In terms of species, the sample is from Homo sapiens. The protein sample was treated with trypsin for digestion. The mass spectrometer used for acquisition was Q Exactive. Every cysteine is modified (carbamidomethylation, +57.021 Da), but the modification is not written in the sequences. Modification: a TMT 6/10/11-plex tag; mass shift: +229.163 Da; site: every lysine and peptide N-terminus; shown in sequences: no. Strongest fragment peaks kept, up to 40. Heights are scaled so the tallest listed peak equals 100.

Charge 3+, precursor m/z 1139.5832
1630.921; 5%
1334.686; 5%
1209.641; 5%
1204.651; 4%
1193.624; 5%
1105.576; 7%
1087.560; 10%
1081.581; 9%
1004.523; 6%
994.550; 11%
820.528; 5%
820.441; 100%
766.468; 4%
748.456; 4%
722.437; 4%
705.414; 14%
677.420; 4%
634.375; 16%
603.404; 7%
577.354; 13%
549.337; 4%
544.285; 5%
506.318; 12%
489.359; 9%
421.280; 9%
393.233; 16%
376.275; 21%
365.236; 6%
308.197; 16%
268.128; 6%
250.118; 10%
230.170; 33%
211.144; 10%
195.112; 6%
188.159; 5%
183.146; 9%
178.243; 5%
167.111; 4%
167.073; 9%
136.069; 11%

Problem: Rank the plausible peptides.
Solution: {"YLAGADPSTVEMCYPPIIQSGGNYNLK": 0.99}

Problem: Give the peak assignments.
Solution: 195.11 internal-PP, 211.14 internal-PI, 230.17 intact tag, 308.20 internal-PPI, 365.24 a1, 376.28 y1, 393.23 b1, 421.28 internal-PPII, 489.36 y2, 506.32 b2, 549.34 internal-PPIIQ, 577.35 b3, 603.40 y3, 634.38 b4, 677.42 a5, 705.41 b5, 748.46 y4-H2O, 766.47 y4, 820.44 b6, 994.55 y7, 1004.52 b8, 1081.58 y8, 1087.56 b9-H2O, 1105.58 b9, 1204.65 b10, 1209.64 y9